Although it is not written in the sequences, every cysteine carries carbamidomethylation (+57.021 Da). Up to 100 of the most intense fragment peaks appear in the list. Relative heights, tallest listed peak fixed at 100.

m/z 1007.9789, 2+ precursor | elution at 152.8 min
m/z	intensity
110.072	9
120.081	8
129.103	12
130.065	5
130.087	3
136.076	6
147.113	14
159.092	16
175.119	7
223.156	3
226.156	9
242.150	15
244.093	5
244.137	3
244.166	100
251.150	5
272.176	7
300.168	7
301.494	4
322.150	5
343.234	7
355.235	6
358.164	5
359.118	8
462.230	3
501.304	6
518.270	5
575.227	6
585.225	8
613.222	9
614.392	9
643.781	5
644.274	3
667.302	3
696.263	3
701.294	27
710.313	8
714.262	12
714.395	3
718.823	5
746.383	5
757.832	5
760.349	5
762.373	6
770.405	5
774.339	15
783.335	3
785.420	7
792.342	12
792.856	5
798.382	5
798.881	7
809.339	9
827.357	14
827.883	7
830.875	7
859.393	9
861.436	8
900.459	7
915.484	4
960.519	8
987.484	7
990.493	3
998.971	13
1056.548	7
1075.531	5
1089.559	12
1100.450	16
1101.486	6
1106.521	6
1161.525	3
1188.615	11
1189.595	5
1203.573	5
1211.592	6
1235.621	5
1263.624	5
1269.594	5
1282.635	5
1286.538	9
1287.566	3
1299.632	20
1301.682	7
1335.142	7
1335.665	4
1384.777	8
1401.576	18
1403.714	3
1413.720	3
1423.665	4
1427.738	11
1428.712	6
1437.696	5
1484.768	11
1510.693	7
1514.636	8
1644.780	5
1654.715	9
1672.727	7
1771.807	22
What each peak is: 244.166 is y2, 701.294 is b12(2+), 1771.807 is b16, 1401.576 is b12, 1100.450 is b10, 159.092 is imm. W, 827.357 is b8, 147.113 is y1, 998.971 is precursor-H2O(2+), 714.262 is b7, 129.103 is y1-H2O, 792.342 is b14-H2O(2+), 1188.615 is y10, 226.156 is y2-H2O, 613.222 is b6, 1286.538 is b11, 1654.715 is b15-H2O, 809.339 is b8-H2O, 110.072 is imm. H, 614.392 is y6, 1514.636 is b13, 585.225 is a6, 343.234 is y3, 1672.727 is b15, 1301.682 is y11, 575.227 is int(CLWD), 501.304 is y5, 770.405 is y13(2+), 757.832 is b13(2+), 643.781 is b11(2+), 915.484 is y8, 696.263 is b7-H2O, 130.087 is y1-NH3
Peptide call: SASDDHTICLWDISAVPK, probability 0.99
Elemental formula: C87H135N23O30S; Monoisotopic mass: 2013.9466 Da; Bonds covered: 11 of 17; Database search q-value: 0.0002; Neutral mass: 2013.943 Da; Peptide ends: one end was not made by the enzyme

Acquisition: The sample: organism: Gallus gallus; fraction: high-pH fraction 7. Enzymatic digestion was performed using trypsin. Tandem mass spectra were obtained on Q Exactive by means of HCD fragmentation.